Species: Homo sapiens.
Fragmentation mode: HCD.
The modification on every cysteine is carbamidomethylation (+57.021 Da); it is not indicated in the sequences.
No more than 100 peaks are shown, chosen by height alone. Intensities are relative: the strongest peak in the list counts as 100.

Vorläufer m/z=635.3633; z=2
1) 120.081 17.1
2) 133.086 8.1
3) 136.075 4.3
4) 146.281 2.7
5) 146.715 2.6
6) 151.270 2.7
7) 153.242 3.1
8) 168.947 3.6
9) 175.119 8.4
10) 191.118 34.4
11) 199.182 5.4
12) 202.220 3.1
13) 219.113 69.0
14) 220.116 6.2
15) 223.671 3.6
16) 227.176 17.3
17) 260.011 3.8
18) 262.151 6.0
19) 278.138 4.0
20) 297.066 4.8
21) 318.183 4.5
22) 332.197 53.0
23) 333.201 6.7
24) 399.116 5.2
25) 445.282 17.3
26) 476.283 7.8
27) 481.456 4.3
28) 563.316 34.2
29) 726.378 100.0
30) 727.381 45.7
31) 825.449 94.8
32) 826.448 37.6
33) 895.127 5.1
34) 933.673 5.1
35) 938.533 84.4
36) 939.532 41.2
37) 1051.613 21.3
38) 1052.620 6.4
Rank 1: AFILVYSITSR [99%]
Elemental formula: C60H96N14O16
Calculated mass: 1268.7129 Da
Bond coverage: 8 of 10
Species: Homo sapiens
Assignments:
y1 175.119
y2 262.151
y4 476.283
y5 563.316
y6 726.378
y7 825.449
y8 938.533
y9 1051.613
b2 219.113
b3 332.197
b4 445.282
a2 191.118
int. IL-CO 199.182
int. IL 227.176
Imm-F 120.081
Imm-Y 136.075
b2 13C 220.116
b3 13C 333.201
y6 13C 727.381
y7 13C 826.448
y8 13C 939.532
y9 13C 1052.620